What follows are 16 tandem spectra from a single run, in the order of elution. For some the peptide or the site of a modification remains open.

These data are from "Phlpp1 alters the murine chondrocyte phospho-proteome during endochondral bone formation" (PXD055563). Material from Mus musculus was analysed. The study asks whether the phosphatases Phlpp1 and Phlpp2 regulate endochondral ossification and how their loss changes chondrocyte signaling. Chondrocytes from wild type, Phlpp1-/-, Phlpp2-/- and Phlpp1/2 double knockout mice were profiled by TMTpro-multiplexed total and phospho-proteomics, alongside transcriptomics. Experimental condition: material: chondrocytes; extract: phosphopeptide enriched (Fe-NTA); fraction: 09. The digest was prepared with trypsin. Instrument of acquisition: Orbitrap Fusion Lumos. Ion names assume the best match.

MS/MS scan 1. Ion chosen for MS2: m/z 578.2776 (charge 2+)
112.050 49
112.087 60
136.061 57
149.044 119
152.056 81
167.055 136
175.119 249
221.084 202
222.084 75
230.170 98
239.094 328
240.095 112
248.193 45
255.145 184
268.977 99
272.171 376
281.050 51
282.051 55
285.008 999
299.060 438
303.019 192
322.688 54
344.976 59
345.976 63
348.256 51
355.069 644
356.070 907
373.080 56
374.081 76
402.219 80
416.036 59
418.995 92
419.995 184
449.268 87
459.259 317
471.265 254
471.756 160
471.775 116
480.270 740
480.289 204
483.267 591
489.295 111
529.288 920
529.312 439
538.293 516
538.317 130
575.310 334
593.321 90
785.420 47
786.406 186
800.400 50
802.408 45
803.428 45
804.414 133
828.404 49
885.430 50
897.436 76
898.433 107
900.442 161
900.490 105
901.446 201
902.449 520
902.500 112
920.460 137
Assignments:
| m/z | ion |
|---|---|
| 175.119 | y1 |
| 272.171 | y2 |
| 483.267 | y4 |
| 449.268 | b2 |
| 255.145 | y2-NH3 |
| 575.310 | b4-H3PO4 |
| 786.406 | b6-H3PO4 |
| 529.288 | prec-H3PO4++ |
| 112.087 | imm(R-NH3) |
Putative IDs:
1) (tmtpro)-GSGS(ph)PNPR, 98%

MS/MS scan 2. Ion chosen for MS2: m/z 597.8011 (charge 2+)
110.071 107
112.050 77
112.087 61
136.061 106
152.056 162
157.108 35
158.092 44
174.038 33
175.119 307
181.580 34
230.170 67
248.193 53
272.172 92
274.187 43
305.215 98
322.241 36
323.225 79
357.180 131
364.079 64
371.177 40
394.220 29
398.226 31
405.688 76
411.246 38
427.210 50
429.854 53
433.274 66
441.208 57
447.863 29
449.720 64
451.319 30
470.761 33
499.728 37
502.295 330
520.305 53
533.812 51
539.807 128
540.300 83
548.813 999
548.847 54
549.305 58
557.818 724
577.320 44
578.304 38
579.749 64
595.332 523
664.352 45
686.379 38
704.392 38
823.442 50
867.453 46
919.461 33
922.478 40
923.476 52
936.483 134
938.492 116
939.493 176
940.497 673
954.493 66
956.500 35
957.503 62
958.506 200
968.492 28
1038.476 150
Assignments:
| m/z | ion |
|---|---|
| 175.119 | y1 |
| 274.187 | y2 |
| 411.246 | y3 |
| 595.332 | y5 |
| 433.274 | b1 |
| 157.108 | y1-H2O |
| 158.092 | y1-NH3 |
| 394.220 | y3-NH3 |
| 577.320 | y5-H2O |
| 578.304 | y5-NH3 |
| 664.352 | y6-H3PO4 |
| 502.295 | b2-H3PO4 |
| 686.379 | b4-H3PO4 |
| 823.442 | b5-H3PO4 |
| 548.813 | prec-H3PO4++ |
| 110.071 | imm(H) |
| 112.087 | imm(R-NH3) |
| 305.215 | cleaved tag |
Putative IDs:
1) (tmtpro)-QS(ph)PSHVR, 99%

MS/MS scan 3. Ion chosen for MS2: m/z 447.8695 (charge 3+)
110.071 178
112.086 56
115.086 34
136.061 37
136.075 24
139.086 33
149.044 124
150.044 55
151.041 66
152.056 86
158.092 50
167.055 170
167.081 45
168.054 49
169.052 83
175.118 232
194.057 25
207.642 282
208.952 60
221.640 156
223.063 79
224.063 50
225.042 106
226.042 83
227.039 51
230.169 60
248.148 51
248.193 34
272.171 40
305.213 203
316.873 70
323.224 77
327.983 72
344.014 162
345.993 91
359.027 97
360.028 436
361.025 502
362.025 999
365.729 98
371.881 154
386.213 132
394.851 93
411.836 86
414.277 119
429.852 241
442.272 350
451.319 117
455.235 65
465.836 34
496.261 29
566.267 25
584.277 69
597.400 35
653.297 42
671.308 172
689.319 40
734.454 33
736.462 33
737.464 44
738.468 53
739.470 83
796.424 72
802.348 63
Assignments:
| m/z | ion |
|---|---|
| 175.118 | y1 |
| 386.213 | y3 |
| 442.272 | b1 |
| 221.640 | b1++ |
| 158.092 | y1-NH3 |
| 455.235 | y4-H3PO4 |
| 584.277 | y5-H3PO4 |
| 671.308 | y6-H3PO4 |
| 802.348 | y7-H3PO4 |
| 414.277 | a1 |
| 110.071 | imm(H) |
| 112.086 | imm(R-NH3) |
| 305.213 | cleaved tag |
Putative IDs:
1) (tmtpro)-HMSES(ph)PNR, 98%

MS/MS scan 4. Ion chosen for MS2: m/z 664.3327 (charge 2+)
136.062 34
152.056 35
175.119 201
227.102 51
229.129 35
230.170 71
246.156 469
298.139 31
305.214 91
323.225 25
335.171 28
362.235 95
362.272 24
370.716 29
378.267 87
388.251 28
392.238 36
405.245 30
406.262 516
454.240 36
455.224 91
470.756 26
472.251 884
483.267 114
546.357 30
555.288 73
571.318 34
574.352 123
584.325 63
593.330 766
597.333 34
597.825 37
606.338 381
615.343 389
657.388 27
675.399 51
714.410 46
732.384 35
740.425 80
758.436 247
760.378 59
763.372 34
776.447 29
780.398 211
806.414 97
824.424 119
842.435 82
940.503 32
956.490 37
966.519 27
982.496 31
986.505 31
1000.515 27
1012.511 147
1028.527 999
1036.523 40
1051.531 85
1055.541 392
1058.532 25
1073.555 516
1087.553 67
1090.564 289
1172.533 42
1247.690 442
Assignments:
| m/z | ion |
|---|---|
| 175.119 | y1 |
| 246.156 | y2 |
| 472.251 | y4 |
| 406.262 | b1 |
| 574.352 | b3 |
| 675.399 | b4 |
| 229.129 | y2-NH3 |
| 454.240 | y4-H2O |
| 455.224 | y4-NH3 |
| 555.288 | y5-H3PO4 |
| 824.424 | y8-H3PO4 |
| 657.388 | b4-H2O |
| 758.436 | b5-H3PO4 |
| 378.267 | a1 |
| 546.357 | a3 |
| 615.343 | prec-H3PO4++ |
| 298.139 | internal PEA |
| 305.214 | cleaved tag |
Putative IDs:
1) (tmtpro)-TPATT(ph)PEAR, 99%

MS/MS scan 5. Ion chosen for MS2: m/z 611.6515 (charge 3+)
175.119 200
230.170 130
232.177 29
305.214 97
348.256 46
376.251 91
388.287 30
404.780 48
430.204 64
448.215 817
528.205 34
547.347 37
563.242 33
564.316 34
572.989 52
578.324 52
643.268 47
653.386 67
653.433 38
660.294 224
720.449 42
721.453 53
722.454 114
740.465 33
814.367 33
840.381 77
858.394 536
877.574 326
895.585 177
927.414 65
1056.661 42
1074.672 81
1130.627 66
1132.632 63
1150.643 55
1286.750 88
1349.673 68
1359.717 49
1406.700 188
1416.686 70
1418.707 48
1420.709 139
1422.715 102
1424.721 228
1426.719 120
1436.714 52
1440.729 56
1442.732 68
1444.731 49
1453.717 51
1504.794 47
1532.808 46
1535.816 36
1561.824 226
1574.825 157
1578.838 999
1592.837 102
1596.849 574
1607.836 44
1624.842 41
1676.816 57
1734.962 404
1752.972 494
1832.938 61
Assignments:
| m/z | ion |
|---|---|
| 175.119 | y1 |
| 448.215 | y4 |
| 563.242 | y5 |
| 660.294 | y6 |
| 858.394 | y8 |
| 376.251 | b1 |
| 404.780 | b2++ |
| 430.204 | y4-H2O |
| 643.268 | y6-NH3 |
| 840.381 | y8-H2O |
| 927.414 | y9-H3PO4 |
| 1359.717 | y10-H3PO4 |
| 877.574 | b3-H3PO4 |
| 578.324 | b5-H2O++ |
| 348.256 | a1 |
| 1832.938 | prec |
| 305.214 | cleaved tag |
Putative IDs:
1) (tmtpro)-AK(tmtpro)S(ph)PTPDGSER, 80%
2) (tmtpro)-AK(tmtpro)SPT(ph)PDGSER, 15%
The site of the modification is ambiguous.

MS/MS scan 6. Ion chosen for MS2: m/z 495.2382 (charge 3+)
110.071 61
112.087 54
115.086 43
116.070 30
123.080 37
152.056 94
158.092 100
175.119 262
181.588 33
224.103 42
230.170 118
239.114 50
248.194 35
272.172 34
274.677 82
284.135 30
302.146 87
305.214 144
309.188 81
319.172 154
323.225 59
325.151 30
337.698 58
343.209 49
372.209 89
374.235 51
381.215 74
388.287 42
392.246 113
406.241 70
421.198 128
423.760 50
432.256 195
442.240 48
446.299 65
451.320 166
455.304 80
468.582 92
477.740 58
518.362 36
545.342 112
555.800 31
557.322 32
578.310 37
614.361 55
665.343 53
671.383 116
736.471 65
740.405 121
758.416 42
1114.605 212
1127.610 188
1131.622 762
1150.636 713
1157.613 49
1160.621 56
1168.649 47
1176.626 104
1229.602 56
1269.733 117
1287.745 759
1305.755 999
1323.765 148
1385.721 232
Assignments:
| m/z | ion |
|---|---|
| 175.119 | y1 |
| 319.172 | y3 |
| 432.256 | y4 |
| 545.342 | y5 |
| 392.246 | b1 |
| 274.677 | b2++ |
| 158.092 | y1-NH3 |
| 302.146 | y3-NH3 |
| 614.361 | y6-H3PO4 |
| 671.383 | y7-H3PO4 |
| 309.188 | b3-H3PO4++ |
| 337.698 | b4-H3PO4++ |
| 421.198 | b5-H3PO4++ |
| 477.740 | b6-H3PO4++ |
| 112.087 | imm(R-NH3) |
| 305.214 | cleaved tag |
Putative IDs:
1) (tmtpro)-SRS(ph)GS(ph)IIGSR, 80%
2) (tmtpro)-S(ph)RSGS(ph)IIGSR, 20%
The site of the modification is ambiguous.

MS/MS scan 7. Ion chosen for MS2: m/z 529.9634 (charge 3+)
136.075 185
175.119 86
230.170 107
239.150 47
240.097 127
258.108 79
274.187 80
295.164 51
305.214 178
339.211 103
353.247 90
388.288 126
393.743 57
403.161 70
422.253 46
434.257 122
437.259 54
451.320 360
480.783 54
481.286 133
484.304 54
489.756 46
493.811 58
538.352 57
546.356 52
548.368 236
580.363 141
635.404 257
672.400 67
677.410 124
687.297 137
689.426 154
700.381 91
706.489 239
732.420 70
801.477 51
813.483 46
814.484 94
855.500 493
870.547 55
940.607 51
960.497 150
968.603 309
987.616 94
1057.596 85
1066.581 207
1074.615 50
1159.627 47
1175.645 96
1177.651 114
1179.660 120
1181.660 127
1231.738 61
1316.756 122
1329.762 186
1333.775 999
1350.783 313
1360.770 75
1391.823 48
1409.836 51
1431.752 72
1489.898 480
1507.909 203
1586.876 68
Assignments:
| m/z | ion |
|---|---|
| 451.320 | y1 |
| 538.352 | y2 |
| 635.404 | y3 |
| 434.257 | b1 |
| 689.426 | b3 |
| 393.743 | b4++ |
| 801.477 | y5-H3PO4 |
| 672.400 | b3-NH3 |
| 855.500 | b5-H3PO4 |
| 305.214 | cleaved tag |
Putative IDs:
1) (tmtpro)-EVRPS(ph)PSK(tmtpro), 99%

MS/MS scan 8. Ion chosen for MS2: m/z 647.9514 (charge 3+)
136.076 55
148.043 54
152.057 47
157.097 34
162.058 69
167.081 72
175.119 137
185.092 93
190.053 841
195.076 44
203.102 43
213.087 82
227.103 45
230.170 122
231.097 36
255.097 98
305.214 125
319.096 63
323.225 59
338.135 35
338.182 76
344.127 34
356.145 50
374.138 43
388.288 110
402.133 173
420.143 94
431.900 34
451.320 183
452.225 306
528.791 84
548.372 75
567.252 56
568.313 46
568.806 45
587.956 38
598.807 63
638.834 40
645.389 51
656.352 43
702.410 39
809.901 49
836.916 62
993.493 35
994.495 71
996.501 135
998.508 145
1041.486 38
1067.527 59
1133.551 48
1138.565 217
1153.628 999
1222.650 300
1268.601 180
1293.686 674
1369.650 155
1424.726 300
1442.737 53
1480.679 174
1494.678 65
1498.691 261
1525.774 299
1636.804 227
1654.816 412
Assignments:
| m/z | ion |
|---|---|
| 175.119 | y1 |
| 338.182 | y2 |
| 452.225 | y3 |
| 567.252 | y4 |
| 528.791 | y6++ |
| 1153.628 | y7 |
| 190.053 | b1 |
| 319.096 | b2 |
| 420.143 | b3 |
| 568.313 | y7-H2O++ |
| 568.806 | y7-NH3++ |
| 1222.650 | y8-H3PO4 |
| 1293.686 | y9-H3PO4 |
| 1424.726 | y10-H3PO4 |
| 1525.774 | y11-H3PO4 |
| 1654.816 | y12-H3PO4 |
| 255.097 | b2-CH4SO |
| 356.145 | b3-CH4SO |
| 402.133 | b3-H2O |
| 162.058 | a1 |
| 203.102 | internal ET-CO |
| 213.087 | internal ET-H2O |
| 231.097 | internal ET |
| 702.410 | internal PGK(tmtpro)D |
| 136.076 | imm(Y) |
| 305.214 | cleaved tag |
Putative IDs:
1) (ac)-M(ox)ETMAS(ph)PGK(tmtpro)DNYR, 98%

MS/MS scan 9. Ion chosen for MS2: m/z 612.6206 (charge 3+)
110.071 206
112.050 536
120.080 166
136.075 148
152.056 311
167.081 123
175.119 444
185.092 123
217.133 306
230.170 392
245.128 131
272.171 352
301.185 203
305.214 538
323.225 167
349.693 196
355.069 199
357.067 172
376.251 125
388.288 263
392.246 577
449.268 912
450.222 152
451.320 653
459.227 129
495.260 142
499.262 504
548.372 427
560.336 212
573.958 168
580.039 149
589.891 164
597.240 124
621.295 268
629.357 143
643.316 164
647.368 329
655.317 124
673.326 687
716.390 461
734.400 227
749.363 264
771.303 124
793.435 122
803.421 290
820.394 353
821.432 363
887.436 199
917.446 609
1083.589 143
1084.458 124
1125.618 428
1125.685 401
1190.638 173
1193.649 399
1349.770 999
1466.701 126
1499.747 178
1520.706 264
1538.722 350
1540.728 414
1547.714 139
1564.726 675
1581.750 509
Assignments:
| m/z | ion |
|---|---|
| 175.119 | y1 |
| 597.240 | y5 |
| 771.303 | y7 |
| 392.246 | b1 |
| 449.268 | b2 |
| 647.368 | b4 |
| 734.400 | b5 |
| 821.432 | b6 |
| 499.262 | y5-H3PO4 |
| 673.326 | y7-H3PO4 |
| 820.394 | y8-H3PO4 |
| 917.446 | y9-H3PO4 |
| 459.227 | y9-H3PO4++ |
| 629.357 | b4-H2O |
| 716.390 | b5-H2O |
| 803.421 | b6-H2O |
| 793.435 | a6 |
| 120.080 | imm(F) |
| 305.214 | cleaved tag |
Putative IDs:
1) (tmtpro)-SGPTSSPFSSPASS(ph)R, 50%
2) (tmtpro)-SGPTSSPFSSPAS(ph)SR, 50%
The site of the modification is ambiguous.

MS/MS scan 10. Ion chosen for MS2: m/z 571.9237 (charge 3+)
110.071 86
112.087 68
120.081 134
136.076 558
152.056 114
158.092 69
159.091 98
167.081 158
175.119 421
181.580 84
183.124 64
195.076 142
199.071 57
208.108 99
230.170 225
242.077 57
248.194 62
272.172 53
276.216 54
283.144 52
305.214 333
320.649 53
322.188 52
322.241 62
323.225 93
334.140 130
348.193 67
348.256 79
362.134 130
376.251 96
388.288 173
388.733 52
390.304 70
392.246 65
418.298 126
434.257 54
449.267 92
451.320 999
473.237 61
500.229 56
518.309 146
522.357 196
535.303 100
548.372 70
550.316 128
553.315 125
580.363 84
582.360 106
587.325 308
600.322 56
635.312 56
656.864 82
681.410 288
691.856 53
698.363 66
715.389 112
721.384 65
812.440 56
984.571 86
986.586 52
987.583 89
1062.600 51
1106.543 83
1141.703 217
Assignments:
| m/z | ion |
|---|---|
| 175.119 | y1 |
| 322.188 | y2 |
| 518.309 | y4 |
| 392.246 | b1 |
| 449.267 | b2 |
| 550.316 | b3 |
| 158.092 | y1-NH3 |
| 587.325 | y5-H3PO4 |
| 715.389 | y6-H3PO4 |
| 812.440 | y7-H3PO4 |
| 112.087 | imm(R-NH3) |
| 120.081 | imm(F) |
| 305.214 | cleaved tag |
Putative IDs:
1) (tmtpro)-SGTSS(ph)PQS(ph)PVFR, 85%
2) (tmtpro)-SGTS(ph)SPQS(ph)PVFR, 15%
The site of the modification is ambiguous.

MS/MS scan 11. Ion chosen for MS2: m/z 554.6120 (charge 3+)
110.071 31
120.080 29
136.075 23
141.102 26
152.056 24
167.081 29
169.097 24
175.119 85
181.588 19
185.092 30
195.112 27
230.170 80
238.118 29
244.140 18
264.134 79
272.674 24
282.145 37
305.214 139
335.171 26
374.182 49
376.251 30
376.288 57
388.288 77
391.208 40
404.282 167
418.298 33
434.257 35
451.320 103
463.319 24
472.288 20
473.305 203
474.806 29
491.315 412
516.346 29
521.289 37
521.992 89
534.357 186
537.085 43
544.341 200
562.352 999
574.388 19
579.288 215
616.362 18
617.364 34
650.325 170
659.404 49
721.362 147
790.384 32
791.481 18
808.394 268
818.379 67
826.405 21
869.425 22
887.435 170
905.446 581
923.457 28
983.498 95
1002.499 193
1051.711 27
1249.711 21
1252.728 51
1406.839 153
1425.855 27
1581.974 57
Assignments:
| m/z | ion |
|---|---|
| 175.119 | y1 |
| 404.282 | b1 |
| 491.315 | b2 |
| 562.352 | b3 |
| 659.404 | b4 |
| 244.140 | y2-H3PO4 |
| 391.208 | y3-H3PO4 |
| 579.288 | y5-H3PO4 |
| 650.325 | y6-H3PO4 |
| 721.362 | y7-H3PO4 |
| 808.394 | y8-H3PO4 |
| 905.446 | y9-H3PO4 |
| 1002.499 | y10-H3PO4 |
| 473.305 | b2-H2O |
| 544.341 | b3-H2O |
| 376.288 | a1 |
| 463.319 | a2 |
| 534.357 | a3 |
| 141.102 | internal AP-CO |
| 167.081 | internal PS-H2O |
| 169.097 | internal AP |
| 185.092 | internal PS |
| 195.112 | internal PP |
| 264.134 | internal PPS-H2O |
| 282.145 | internal PPS |
| 120.080 | imm(F) |
| 305.214 | cleaved tag |
Putative IDs:
1) (tmtpro)-VSAPPSAASTFS(ph)R, 95%

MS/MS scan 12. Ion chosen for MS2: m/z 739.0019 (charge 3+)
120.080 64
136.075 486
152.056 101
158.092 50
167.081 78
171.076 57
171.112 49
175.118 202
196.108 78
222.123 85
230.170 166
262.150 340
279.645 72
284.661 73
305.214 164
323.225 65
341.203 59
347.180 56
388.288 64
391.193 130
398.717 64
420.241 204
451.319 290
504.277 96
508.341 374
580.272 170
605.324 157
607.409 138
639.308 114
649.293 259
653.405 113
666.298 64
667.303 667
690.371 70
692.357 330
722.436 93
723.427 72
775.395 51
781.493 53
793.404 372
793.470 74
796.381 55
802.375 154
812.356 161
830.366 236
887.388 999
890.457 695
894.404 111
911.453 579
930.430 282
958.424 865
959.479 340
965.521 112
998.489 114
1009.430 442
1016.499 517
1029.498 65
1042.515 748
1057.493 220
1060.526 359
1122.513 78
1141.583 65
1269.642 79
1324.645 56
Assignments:
| m/z | ion |
|---|---|
| 175.118 | y1 |
| 262.150 | y2 |
| 391.193 | y3 |
| 504.277 | y4 |
| 605.324 | y5 |
| 692.357 | y6 |
| 793.404 | y7 |
| 890.457 | y8 |
| 420.241 | b1 |
| 580.272 | b2 |
| 667.303 | b3 |
| 830.366 | b4 |
| 887.388 | b5 |
| 958.424 | b6 |
| 1057.493 | b7 |
| 158.092 | y1-NH3 |
| 775.395 | y7-H2O |
| 959.479 | y9-H3PO4 |
| 1060.526 | y10-H3PO4 |
| 649.293 | b3-H2O |
| 812.356 | b4-H2O |
| 639.308 | a3 |
| 802.375 | a4 |
| 930.430 | a6 |
| 1029.498 | a7 |
| 171.112 | internal AV |
| 136.075 | imm(Y) |
| 305.214 | cleaved tag |
Putative IDs:
1) (tmtpro)-DC(cam)SYGAVTS(ph)PTSTLESR, 98%

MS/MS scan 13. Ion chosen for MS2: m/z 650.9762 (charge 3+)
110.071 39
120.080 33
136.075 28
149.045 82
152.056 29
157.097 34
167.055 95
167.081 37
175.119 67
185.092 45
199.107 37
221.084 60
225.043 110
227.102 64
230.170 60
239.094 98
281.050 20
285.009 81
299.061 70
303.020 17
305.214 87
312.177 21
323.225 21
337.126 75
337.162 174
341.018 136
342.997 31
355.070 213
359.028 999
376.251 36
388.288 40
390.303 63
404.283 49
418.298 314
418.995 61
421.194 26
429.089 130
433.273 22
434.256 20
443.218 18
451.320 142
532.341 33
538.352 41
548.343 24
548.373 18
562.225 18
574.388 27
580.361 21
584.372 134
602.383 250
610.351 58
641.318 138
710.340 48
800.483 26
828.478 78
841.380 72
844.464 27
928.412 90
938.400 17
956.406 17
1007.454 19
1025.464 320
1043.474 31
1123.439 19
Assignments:
| m/z | ion |
|---|---|
| 175.119 | y1 |
| 312.177 | y2 |
| 443.218 | y3 |
| 641.318 | y5 |
| 1123.439 | y9 |
| 562.225 | y9++ |
| 418.298 | b1 |
| 602.383 | b3 |
| 828.478 | b5 |
| 710.340 | y6-H3PO4 |
| 841.380 | y7-H3PO4 |
| 421.194 | y7-H3PO4++ |
| 928.412 | y8-H3PO4 |
| 1025.464 | y9-H3PO4 |
| 584.372 | b3-H2O |
| 390.303 | a1 |
| 574.388 | a3 |
| 800.483 | a5 |
| 110.071 | imm(H) |
| 305.214 | cleaved tag |
Putative IDs:
1) (tmtpro)-LPSPEPSMS(ph)PTMHR, 99%

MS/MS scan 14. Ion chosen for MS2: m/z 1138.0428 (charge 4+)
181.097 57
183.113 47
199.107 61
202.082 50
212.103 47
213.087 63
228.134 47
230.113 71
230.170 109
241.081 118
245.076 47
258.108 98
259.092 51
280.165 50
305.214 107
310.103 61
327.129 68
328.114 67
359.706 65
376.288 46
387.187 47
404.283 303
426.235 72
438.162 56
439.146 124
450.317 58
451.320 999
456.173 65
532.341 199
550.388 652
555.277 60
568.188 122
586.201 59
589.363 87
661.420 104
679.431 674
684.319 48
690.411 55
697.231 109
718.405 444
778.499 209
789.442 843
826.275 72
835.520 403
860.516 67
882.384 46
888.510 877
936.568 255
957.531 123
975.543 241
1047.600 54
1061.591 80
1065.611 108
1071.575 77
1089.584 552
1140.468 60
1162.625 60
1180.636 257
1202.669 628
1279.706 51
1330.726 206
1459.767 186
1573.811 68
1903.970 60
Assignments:
| m/z | ion |
|---|---|
| 451.320 | y1 |
| 550.388 | y2 |
| 679.431 | y3 |
| 778.499 | y4 |
| 835.520 | y5 |
| 936.568 | y6 |
| 1065.611 | y7 |
| 1180.636 | y8 |
| 1279.706 | y9 |
| 404.283 | b1 |
| 532.341 | b2 |
| 589.363 | b3 |
| 718.405 | b4 |
| 789.442 | b5 |
| 888.510 | b6 |
| 975.543 | b7 |
| 1089.584 | b8 |
| 1202.669 | b9 |
| 1330.726 | b10 |
| 1459.767 | b11 |
| 1573.811 | b12 |
| 1903.970 | b15 |
| 661.420 | y3-H2O |
| 1047.600 | y7-H2O |
| 1162.625 | y8-H2O |
| 957.531 | b7-H2O |
| 1071.575 | b8-H2O |
| 376.288 | a1 |
| 690.411 | a4 |
| 860.516 | a6 |
| 1061.591 | a8 |
| 181.097 | internal TP-H2O |
| 199.107 | internal TP |
| 202.082 | internal SN |
| 212.103 | internal TQ-H2O |
| 228.134 | internal NI |
| 230.113 | internal TQ |
| 241.081 | internal EE-H2O |
| 245.076 | internal DE |
| 258.108 | internal QE |
| 259.092 | internal EE |
| 387.187 | internal EAVS |
| 426.235 | internal PTVQ |
| 555.277 | internal PTVQE |
| 684.319 | internal PTVQEE |
| 305.214 | cleaved tag |
Putative IDs:
1) (tmtpro)-VQGEAVSNIQENTQTPTVQEES(ph)EEEEVDETGVEVK(tmtpro), 50%
2) (tmtpro)-VQGEAVSNIQENTQTPT(ph)VQEESEEEEVDETGVEVK(tmtpro), 30%
3) (tmtpro)-VQGEAVSNIQENTQT(ph)PTVQEESEEEEVDETGVEVK(tmtpro), 15%
The site of the modification is ambiguous.

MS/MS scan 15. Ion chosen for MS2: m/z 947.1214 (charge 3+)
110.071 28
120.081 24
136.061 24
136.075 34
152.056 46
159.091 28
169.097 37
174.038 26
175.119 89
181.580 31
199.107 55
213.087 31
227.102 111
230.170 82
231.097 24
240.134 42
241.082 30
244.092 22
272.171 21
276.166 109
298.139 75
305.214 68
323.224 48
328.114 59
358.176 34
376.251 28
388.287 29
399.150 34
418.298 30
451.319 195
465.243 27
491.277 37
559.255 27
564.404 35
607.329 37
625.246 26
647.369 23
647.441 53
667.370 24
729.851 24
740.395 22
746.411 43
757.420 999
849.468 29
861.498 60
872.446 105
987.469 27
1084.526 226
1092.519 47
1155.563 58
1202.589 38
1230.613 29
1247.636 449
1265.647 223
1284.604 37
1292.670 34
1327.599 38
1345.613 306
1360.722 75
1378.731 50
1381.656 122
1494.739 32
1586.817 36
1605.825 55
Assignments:
| m/z | ion |
|---|---|
| 175.119 | y1 |
| 276.166 | y2 |
| 757.420 | y7 |
| 872.446 | y8 |
| 987.469 | y9 |
| 1084.526 | y10 |
| 1155.563 | y11 |
| 1284.604 | y12 |
| 1381.656 | y13 |
| 1494.739 | y14 |
| 358.176 | b3++ |
| 559.255 | b6++ |
| 1345.613 | b8 |
| 729.851 | b9++ |
| 740.395 | y7-NH3 |
| 746.411 | b4-H3PO4 |
| 1247.636 | b8-H3PO4 |
| 1327.599 | b8-H2O |
| 1360.722 | b9-H3PO4 |
| 1586.817 | b11-H3PO4 |
| 169.097 | internal AP |
| 199.107 | internal PE-CO |
| 213.087 | internal PD |
| 227.102 | internal PE |
| 231.097 | internal ET |
| 240.134 | internal PAA |
| 298.139 | internal PEA |
| 328.114 | internal PDD |
| 399.150 | internal APDD |
| 625.246 | internal PEAPDD |
| 305.214 | cleaved tag |
Putative IDs:
1) (tmtpro)-SRS(ph)ELC(cam)LDLPEAPDDPAALETR, 50%
2) (tmtpro)-S(ph)RSELC(cam)LDLPEAPDDPAALETR, 45%
The site of the modification is ambiguous.

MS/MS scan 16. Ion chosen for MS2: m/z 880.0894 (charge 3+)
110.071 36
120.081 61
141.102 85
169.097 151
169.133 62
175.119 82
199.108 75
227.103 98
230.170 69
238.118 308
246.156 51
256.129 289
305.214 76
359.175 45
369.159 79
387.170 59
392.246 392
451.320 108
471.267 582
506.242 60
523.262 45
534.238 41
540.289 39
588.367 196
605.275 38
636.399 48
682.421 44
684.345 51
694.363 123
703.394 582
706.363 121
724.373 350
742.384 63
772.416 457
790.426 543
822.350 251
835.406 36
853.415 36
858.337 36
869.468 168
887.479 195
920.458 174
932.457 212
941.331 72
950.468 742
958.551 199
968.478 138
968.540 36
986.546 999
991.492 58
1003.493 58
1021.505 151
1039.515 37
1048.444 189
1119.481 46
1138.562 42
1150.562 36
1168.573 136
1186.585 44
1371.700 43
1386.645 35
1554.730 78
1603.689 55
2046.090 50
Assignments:
| m/z | ion |
|---|---|
| 175.119 | y1 |
| 246.156 | y2 |
| 471.267 | y5 |
| 822.350 | y8 |
| 1048.444 | y10 |
| 1119.481 | y11 |
| 392.246 | b1 |
| 588.367 | b3 |
| 703.394 | b4 |
| 790.426 | b5 |
| 887.479 | b6 |
| 986.546 | b7 |
| 540.289 | y6-H3PO4 |
| 724.373 | y8-H3PO4 |
| 853.415 | y9-H3PO4 |
| 950.468 | y10-H3PO4 |
| 1021.505 | y11-H3PO4 |
| 1168.573 | y12-H3PO4 |
| 1386.645 | y14-H3PO4 |
| 1554.730 | y16-H3PO4 |
| 772.416 | b5-H2O |
| 869.468 | b6-H2O |
| 968.540 | b7-H2O |
| 958.551 | a7 |
| 141.102 | internal PA-CO |
| 169.097 | internal PA |
| 199.108 | internal PE-CO |
| 227.103 | internal PE |
| 238.118 | internal PAS-H2O |
| 256.129 | internal PAS |
| 387.170 | internal PASM |
| 534.238 | internal PASMF |
| 605.275 | internal PASMFA |
| 120.081 | imm(F) |
| 305.214 | cleaved tag |
Putative IDs:
1) (tmtpro)-SPVDSPVPASMFAPEPSS(ph)PGAAR, 95%